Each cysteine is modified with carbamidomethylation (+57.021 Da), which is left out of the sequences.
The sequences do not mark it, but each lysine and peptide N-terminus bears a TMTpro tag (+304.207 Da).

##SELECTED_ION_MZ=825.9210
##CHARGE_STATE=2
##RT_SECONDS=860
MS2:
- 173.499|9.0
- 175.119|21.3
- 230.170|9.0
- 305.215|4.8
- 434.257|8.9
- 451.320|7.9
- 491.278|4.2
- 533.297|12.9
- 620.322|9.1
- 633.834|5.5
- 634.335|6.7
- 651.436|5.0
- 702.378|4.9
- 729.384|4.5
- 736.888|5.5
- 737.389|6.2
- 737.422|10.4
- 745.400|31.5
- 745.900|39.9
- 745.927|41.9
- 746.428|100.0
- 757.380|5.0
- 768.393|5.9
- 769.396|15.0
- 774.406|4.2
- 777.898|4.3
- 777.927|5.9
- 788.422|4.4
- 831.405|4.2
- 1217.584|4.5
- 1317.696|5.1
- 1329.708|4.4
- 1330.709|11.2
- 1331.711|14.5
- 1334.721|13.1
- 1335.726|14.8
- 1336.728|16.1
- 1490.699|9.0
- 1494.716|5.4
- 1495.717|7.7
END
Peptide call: EGVTEAGASQGGQR [90%]
Modified residues: only the fixed ones
Formula: C60[13C]7H112N20[15N]2O26
Theoretical neutral mass: 1649.8294 Da
Backbone bonds with an ion: 4 of 13
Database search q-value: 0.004
Protein's organism: Rattus norvegicus
Observed mass: 1649.827 Da
Fragment matches:
ion	m/z
y1 +R	175.119
y9	831.405
y13	1217.584
b1 +E	434.257
b2 +G	491.278
whole tag	305.215

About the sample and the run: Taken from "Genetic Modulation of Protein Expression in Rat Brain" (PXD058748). Organism: Rattus norvegicus. Sample details: material: whole brain. Peptides were produced with trypsin as the protease. Data were collected with HCD fragmentation on Orbitrap Fusion.